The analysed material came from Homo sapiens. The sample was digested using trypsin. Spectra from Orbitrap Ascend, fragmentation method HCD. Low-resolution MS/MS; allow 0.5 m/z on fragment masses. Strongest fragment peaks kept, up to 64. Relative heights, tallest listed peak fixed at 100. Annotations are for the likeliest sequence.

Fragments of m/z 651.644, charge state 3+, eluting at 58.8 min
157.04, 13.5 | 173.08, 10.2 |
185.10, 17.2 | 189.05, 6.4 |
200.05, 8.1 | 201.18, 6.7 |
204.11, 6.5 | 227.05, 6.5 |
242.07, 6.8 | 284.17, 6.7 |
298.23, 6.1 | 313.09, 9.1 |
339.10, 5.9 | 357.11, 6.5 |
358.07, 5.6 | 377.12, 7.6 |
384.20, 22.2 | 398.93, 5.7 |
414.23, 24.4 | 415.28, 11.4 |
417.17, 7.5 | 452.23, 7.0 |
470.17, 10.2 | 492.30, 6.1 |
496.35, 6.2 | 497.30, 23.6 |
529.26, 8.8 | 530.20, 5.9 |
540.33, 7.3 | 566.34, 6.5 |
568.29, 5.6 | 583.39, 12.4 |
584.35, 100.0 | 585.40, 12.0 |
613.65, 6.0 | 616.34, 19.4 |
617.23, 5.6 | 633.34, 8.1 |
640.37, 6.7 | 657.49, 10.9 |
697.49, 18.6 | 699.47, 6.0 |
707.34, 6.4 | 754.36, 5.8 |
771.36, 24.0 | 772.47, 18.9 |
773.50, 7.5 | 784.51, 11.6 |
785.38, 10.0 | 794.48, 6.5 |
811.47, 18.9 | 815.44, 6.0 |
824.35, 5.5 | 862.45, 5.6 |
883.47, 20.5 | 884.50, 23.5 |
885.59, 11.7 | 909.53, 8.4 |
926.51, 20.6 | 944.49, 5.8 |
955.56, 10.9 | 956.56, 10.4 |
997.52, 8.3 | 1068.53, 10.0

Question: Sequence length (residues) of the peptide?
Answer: 17 residues.

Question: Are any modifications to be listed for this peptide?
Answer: Yes, it bears a heavy SILAC label on R17.

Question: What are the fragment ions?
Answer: [(157.04, "y2++"), (185.10, "y1+"), (189.05, "b2+"), (284.17, "b3-H2O+"), (313.09, "y2+"), (384.20, "y3+"), (417.17, "b4+"), (470.17, "b5-H2O+"), (497.30, "y4+"), (566.34, "y5-H2O+"), (584.35, "y5+"), (585.40, "y5+ M+1"), (633.34, "b6-H2O+"), (697.49, "y6+"), (794.48, "y7-NH3+"), (811.47, "y7+"), (862.45, "b8-H2O+"), (926.51, "y8+")]

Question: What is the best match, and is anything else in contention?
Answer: TSIDAYDNFDNISLAQR(+10) (99%)

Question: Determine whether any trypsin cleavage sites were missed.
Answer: Missed sites: 0.

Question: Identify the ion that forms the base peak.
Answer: The ion at m/z 584.35 is y5+, corresponding to the last 5 residues (SLAQR), charge 1+.

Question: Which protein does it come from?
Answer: Clathrin heavy chain 1 (CLTC, Q00610), residues 1482 to 1498.

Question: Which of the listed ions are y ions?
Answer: y1, y2, y3, y4, y5, y6, y7 and y8.